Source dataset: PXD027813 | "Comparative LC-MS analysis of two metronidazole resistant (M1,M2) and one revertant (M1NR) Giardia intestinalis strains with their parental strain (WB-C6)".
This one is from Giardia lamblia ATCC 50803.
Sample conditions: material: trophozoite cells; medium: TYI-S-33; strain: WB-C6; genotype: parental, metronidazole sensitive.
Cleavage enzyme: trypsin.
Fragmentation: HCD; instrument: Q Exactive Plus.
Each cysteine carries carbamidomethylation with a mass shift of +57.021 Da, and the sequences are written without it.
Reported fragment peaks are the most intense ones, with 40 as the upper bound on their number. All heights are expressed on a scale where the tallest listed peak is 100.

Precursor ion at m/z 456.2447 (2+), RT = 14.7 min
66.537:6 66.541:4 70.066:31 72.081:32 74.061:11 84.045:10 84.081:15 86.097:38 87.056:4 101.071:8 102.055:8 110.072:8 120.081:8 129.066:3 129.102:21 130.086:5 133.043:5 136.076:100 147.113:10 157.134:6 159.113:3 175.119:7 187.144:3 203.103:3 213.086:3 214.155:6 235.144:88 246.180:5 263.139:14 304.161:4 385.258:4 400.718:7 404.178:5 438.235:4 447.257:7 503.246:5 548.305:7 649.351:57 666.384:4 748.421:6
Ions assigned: [(72.08, "immonium V"), (74.06, "immonium T"), (84.08, "immonium K-NH3"), (87.06, "immonium N"), (129.10, "y1-H2O"), (130.09, "y1-NH3"), (136.08, "immonium Y"), (147.11, "y1"), (203.10, "internal TT"), (235.14, "a2"), (246.18, "y2"), (263.14, "b2"), (404.18, "internal TTSN"), (447.26, "y4"), (548.31, "y5"), (649.35, "y6"), (748.42, "y7")]
Peptide: YVTTSNVK (very strong)
Mods: none | Precursor error: -1.3 ppm | Bonds covered: 6 of 7 | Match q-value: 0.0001 | Taxon: Giardia intestinalis | Measured neutral mass: 910.475 Da